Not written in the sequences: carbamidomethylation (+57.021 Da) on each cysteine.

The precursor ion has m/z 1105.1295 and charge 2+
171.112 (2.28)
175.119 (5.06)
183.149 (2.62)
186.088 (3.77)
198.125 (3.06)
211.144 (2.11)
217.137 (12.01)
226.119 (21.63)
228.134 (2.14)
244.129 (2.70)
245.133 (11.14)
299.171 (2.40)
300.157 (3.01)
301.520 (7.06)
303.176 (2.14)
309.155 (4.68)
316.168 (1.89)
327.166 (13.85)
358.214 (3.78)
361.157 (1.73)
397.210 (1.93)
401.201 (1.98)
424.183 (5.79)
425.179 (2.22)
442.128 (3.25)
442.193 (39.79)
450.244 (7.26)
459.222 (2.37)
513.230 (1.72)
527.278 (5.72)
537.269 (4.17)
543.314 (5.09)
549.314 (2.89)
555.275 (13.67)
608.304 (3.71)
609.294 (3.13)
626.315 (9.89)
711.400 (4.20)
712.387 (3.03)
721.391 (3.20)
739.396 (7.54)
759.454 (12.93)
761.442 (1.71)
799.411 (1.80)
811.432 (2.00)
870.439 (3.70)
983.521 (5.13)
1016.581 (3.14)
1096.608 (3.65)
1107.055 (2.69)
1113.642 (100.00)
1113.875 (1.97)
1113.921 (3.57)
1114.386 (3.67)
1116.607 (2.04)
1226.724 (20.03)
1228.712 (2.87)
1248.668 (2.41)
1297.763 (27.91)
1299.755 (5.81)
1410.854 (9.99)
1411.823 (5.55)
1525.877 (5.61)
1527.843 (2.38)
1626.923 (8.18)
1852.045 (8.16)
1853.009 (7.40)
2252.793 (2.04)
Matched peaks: 175.12 -> y1 +R; 303.18 -> y2 +Q; 450.24 -> y3 +F; 549.31 -> y4 +V; 759.45 -> y6 +PL; 1016.58 -> y9 +GSL; 1113.64 -> y10 +P; 1226.72 -> y11 +L; 1297.76 -> y12 +A; 1410.85 -> y13 +I; 1525.88 -> y14 +D; 1626.92 -> y15 +T; 1852.05 -> y17 +PQ; 245.13 -> b2 +ML; 358.21 -> b3 +L; 799.41 -> b7; 983.52 -> b9 +IA; 1096.61 -> b10 +L; 217.14 -> a2; 183.15 -> int(LP-CO); 198.13 -> int(PQ-CO); 211.14 -> int(LP); 226.12 -> int(PQ); 300.16 -> int(DIA); 309.16 -> int(PQT-H2O); 327.17 -> int(PQT); 401.20 -> int(TDIA); 442.19 -> int(PQTD); 555.28 -> int(PQTDI); 626.32 -> int(PQTDIA)
Best candidate: MLLPQTDIALPGSLPLVFQR
Assignment confidence: 0.99
Modified residues: none; Mass error: +4.7 ppm; Intensity explained: 74%; Cleavages seen: 14 of 19; Residues whose order the peaks leave open: M1-L2, P4-Q5, G12-L14, P15-L16

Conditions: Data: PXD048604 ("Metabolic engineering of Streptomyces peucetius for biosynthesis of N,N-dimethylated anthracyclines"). Species: Streptomyces peucetius subsp. caesius. The proteins had been digested by trypsin. Mass spectrometer: Q Exactive HF. Fragmentation method: HCD.